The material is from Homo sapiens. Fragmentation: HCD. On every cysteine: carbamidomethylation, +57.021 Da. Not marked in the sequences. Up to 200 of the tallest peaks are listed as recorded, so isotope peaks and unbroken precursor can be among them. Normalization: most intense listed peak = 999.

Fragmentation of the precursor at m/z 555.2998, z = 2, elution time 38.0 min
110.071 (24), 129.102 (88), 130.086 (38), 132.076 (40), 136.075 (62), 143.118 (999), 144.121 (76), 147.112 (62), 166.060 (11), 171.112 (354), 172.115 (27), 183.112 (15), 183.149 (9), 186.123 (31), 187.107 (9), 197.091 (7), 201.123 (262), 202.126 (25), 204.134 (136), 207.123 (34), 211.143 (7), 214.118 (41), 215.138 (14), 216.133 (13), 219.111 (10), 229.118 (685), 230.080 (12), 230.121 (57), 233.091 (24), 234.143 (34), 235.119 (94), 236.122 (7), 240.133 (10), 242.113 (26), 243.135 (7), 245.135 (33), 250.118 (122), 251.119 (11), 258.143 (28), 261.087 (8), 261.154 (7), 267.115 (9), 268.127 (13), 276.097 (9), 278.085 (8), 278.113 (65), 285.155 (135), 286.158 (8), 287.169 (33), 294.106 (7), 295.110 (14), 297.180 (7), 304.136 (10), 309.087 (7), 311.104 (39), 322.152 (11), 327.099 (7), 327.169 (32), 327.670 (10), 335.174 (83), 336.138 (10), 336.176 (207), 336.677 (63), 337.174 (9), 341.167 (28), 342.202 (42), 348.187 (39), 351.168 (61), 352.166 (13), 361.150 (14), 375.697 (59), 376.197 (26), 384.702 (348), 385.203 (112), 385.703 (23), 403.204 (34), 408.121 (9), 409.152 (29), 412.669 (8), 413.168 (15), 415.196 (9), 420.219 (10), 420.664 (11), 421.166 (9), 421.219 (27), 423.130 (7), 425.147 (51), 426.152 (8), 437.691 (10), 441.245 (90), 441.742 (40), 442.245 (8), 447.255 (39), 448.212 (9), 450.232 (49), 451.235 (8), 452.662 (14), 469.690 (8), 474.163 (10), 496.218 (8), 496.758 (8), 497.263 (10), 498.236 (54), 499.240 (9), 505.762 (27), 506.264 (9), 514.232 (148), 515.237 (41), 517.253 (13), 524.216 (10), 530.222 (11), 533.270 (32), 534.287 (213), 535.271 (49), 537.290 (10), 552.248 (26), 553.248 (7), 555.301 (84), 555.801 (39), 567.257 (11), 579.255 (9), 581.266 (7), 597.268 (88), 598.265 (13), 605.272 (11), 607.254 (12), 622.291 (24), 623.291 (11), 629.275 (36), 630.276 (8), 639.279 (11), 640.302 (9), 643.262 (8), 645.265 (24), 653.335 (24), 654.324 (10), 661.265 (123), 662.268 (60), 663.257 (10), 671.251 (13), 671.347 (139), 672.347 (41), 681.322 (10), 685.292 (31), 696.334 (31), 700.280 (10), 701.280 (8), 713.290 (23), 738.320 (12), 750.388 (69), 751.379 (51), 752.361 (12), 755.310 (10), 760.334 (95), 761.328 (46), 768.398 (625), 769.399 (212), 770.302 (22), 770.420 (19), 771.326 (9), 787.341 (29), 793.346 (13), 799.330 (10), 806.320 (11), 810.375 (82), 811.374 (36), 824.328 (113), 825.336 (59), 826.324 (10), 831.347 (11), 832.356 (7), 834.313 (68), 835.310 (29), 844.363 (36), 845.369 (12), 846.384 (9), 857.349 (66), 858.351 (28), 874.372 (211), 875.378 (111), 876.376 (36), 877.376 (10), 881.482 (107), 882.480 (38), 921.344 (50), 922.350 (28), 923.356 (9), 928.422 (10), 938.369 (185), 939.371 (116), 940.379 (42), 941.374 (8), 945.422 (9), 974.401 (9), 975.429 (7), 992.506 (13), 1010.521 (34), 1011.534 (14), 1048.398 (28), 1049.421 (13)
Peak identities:
147.11	y1
234.14	y2
348.19	y3
447.26	y4
534.29	y5
671.35	y6
336.18	y6^2+
768.40	y7
384.70	y7^2+
881.48	y8
441.25	y8^2+
1010.52	y9
505.76	y9^2+
229.12	b2
342.20	b3
129.10	y1-H2O
130.09	y1-NH3
216.13	y2-H2O
653.34	y6-H2O
654.32	y6-NH3
327.17	y6-H2O^2+
750.39	y7-H2O
751.38	y7-NH3
375.70	y7-H2O^2+
992.51	y9-H2O
496.76	y9-H2O^2+
201.12	a2
555.30	prec^2+
183.15	int(LP-CO)
186.12	int(VN-CO)
187.11	int(SV)
207.12	int(PH-CO)
211.14	int(LP)
214.12	int(VN)
215.14	int(EL-CO)
235.12	int(PH)
243.14	int(EL)
322.15	int(PHS)
421.22	int(PHSV)
622.29	int(PHSVNS)
110.07	immonium H
202.13	a2 iso1
230.12	b2 iso1
236.12	int(PH) iso1
327.67	y6-H2O^2+ iso1
336.68	y6^2+ iso1
376.20	y7-H2O^2+ iso1
385.20	y7^2+ iso1
385.70	y7^2+ iso2
441.74	y8^2+ iso1
442.25	y8^2+ iso2
506.26	y9^2+ iso1
555.80	prec^2+ iso1
623.29	int(PHSVNS) iso1
672.35	y6 iso1
769.40	y7 iso1
882.48	y8 iso1
Leading candidate: VELPHSVNSK
Conf.: confident, 99%
Alternative assignments: none
Formula: C48H80N14O16 | Precursor mass error: -2.4 ppm | Share of listed intensity explained: 44% | Protein match: Prostaglandin reductase 3 (PTGR3, Q8N4Q0) | Location: 367-376 | Organism: Homo sapiens | Measured neutral mass: 1108.585 Da